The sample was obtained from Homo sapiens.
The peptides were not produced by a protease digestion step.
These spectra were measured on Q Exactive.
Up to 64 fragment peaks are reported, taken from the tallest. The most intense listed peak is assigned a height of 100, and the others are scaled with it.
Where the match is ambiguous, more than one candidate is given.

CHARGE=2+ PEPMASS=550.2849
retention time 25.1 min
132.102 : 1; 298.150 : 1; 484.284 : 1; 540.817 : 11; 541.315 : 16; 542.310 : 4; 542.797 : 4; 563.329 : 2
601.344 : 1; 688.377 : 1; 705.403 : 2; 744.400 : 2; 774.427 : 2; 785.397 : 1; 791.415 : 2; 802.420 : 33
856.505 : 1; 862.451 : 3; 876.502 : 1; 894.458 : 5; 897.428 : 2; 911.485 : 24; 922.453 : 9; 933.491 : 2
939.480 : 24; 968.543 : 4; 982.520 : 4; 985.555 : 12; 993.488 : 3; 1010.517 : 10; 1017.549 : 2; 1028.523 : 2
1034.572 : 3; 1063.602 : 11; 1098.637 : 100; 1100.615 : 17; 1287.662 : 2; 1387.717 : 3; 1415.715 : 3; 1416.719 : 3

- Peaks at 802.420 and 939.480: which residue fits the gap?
  The spacing of 137.060 matches histidine (H), whose residue mass is 137.059.

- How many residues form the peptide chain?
  10 residues long.

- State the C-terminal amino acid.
  Alanine, i.e. A.

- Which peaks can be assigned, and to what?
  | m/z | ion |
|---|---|
| 298.150 | y3 |
| 601.344 | b5 |
| 688.377 | b6 |
| 774.427 | a7 |
| 785.397 | b7-NH3 |
| 802.420 | b7 |
| 911.485 | a8 |
| 922.453 | b8-NH3 |
| 939.480 | b8 |
| 982.520 | a9 |
| 993.488 | b9-NH3 |
| 1010.517 | b9 |

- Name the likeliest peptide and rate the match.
  SPRLFSNHAA 0.99

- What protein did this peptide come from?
  MAU2 chromatid cohesion factor homolog (MAU2, Q9Y6X3), residues 370 to 379.

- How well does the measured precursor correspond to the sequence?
  Since the calculated m/z is 550.2858, the error works out to -1.6 ppm.